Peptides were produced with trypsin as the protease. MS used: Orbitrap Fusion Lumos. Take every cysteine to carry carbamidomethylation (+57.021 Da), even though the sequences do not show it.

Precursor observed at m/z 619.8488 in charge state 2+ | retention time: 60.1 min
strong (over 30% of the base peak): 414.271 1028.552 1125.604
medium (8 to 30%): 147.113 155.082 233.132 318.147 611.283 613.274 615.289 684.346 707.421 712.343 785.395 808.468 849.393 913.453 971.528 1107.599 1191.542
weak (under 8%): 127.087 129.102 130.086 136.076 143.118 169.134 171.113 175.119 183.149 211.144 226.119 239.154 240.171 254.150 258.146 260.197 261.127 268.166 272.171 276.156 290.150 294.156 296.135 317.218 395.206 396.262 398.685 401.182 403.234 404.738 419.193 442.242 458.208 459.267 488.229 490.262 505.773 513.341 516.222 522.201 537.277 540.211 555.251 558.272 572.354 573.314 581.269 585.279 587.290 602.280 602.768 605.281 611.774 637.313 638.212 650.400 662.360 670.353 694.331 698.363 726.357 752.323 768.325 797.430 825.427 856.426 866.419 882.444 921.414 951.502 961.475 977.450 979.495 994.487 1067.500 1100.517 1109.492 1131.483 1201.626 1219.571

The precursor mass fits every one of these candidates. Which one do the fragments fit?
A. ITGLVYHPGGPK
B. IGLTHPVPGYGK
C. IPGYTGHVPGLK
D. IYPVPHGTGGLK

The peptide is IPGYTGHVPGLK (C). The b and y ions that match come to 2 for A, 3 for B, 17 for C and 6 for D.

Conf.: high
Fragment ions:
  1125.604 y11
  414.271 y4
  1028.552 y10
  613.274 int PGYTGH
  808.468 y8
  971.528 y9
  707.421 y7
  155.082 int PG
  318.147 int PGY
  147.113 y1
  1107.599 y11-H2O
  979.495 b10
  513.341 y5
  129.102 y1-H2O
  268.166 b3
  825.427 b8
  136.076 imm Y
  726.357 b7
  183.149 a2
  395.206 int TGHV
  130.086 y1-NH3
  797.430 a8
  317.218 y3
  650.400 y6
  211.144 b2
  951.502 a10
  260.197 y2
  296.135 int TGH
  143.118 int GL-CO
  419.193 int PGYT
  396.262 y4-H2O
  698.363 a7
  294.156 int GHV
  254.150 int VPG
  404.738 y8²⁺
  240.171 a3
  127.087 int PG-CO
  171.113 int GL
  505.773 y10-H2O²⁺